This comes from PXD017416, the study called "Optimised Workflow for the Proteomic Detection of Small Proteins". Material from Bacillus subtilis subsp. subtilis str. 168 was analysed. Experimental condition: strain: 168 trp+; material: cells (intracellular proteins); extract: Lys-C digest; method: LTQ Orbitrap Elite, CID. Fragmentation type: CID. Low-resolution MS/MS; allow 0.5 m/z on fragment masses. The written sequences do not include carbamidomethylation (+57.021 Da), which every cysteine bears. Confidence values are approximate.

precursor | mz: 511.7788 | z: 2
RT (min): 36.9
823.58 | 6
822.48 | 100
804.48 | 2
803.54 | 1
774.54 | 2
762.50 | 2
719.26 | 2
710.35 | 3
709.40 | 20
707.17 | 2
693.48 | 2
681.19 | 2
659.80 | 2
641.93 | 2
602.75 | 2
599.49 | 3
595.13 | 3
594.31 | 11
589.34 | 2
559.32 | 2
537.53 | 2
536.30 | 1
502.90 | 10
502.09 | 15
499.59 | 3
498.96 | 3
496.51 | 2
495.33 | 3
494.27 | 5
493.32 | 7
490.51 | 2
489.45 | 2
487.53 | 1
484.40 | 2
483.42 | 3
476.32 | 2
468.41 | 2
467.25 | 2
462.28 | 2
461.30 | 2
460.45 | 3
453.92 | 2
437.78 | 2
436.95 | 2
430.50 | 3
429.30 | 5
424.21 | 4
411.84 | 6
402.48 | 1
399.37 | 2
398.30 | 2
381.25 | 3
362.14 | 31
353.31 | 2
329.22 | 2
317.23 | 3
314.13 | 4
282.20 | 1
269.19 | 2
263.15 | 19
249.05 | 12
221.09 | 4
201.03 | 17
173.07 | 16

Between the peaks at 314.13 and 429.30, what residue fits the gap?
Observed difference: 115.17. Matching residue: aspartate (D). Residue mass: 115.03.

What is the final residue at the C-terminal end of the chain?
Lysine, i.e. K.

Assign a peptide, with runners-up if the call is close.
TVLDGLYGGK - 0.99

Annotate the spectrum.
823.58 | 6 y8 iso1
822.48 | 100 y8
804.48 | 2 none
803.54 | 1 none
774.54 | 2 none
762.50 | 2 none
719.26 | 2 none
710.35 | 3 y7 iso1
709.40 | 20 y7
707.17 | 2 none
693.48 | 2 none
681.19 | 2 none
659.80 | 2 none
641.93 | 2 none
602.75 | 2 none
599.49 | 3 b6
595.13 | 3 y6 iso1
594.31 | 11 y6
589.34 | 2 none
559.32 | 2 none
537.53 | 2 none
536.30 | 1 none
502.90 | 10 none
502.09 | 15 none
499.59 | 3 none
498.96 | 3 none
496.51 | 2 none
495.33 | 3 none
494.27 | 5 none
493.32 | 7 none
490.51 | 2 none
489.45 | 2 none
487.53 | 1 none
484.40 | 2 none
483.42 | 3 none
476.32 | 2 none
468.41 | 2 none
467.25 | 2 none
462.28 | 2 none
461.30 | 2 none
460.45 | 3 none
453.92 | 2 none
437.78 | 2 none
436.95 | 2 none
430.50 | 3 none
429.30 | 5 b4
424.21 | 4 y4
411.84 | 6 y8^2
402.48 | 1 none
399.37 | 2 none
398.30 | 2 none
381.25 | 3 none
362.14 | 31 none
353.31 | 2 none
329.22 | 2 none
317.23 | 3 none
314.13 | 4 b3
282.20 | 1 none
269.19 | 2 none
263.15 | 19 none
249.05 | 12 none
221.09 | 4 none
201.03 | 17 b2
173.07 | 16 a2

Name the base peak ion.
The ion y8 accounts for m/z 822.48: the last 8 residues (LDGLYGGK), charge 1+.

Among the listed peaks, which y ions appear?
y4, y6, y7 and y8.

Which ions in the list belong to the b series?
b2, b3, b4 and b6.

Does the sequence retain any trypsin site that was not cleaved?
None were missed.